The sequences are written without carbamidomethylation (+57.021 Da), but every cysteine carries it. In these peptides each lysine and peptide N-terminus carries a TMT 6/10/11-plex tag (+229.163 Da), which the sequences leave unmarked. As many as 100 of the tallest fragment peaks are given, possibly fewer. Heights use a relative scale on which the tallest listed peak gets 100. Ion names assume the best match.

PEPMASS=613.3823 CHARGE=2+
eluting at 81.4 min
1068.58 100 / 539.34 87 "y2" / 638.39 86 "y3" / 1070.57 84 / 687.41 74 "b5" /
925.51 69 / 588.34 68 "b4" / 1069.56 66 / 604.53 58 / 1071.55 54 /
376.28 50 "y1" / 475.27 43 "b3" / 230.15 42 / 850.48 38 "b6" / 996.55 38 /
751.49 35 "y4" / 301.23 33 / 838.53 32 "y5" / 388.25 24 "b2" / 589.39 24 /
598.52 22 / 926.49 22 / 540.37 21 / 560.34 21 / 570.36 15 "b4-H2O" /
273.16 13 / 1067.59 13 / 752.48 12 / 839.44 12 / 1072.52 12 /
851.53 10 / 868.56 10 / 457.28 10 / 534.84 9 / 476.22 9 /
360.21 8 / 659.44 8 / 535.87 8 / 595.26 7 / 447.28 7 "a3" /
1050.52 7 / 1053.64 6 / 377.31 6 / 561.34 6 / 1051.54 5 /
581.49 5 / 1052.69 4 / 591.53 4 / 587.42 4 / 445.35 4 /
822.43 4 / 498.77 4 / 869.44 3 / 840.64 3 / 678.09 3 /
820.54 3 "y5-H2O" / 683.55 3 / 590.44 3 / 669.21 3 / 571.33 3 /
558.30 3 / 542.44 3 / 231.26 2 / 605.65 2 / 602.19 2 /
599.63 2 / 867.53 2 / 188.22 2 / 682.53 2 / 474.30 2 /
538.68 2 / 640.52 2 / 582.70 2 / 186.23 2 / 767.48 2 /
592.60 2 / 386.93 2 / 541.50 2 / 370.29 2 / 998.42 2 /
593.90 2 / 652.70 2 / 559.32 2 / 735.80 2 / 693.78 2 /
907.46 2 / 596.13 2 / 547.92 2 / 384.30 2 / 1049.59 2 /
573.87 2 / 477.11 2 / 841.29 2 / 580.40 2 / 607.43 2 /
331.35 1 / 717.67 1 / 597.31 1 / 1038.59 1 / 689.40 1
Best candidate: ASSIVYK
Est. probability: 99%
Mods: only the fixed ones; Chemical formula: C51[13C]8H98N10[15N]2O15; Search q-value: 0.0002; Protein match: T-cell surface glycoprotein CD4 (CD4, P01730); Organism: Homo sapiens; Observed mass: 1224.750 Da

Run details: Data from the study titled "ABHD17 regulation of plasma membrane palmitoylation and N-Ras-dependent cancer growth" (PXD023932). Taxonomy: Homo sapiens. Cleavage enzyme: trypsin. Fragmentation used: CID.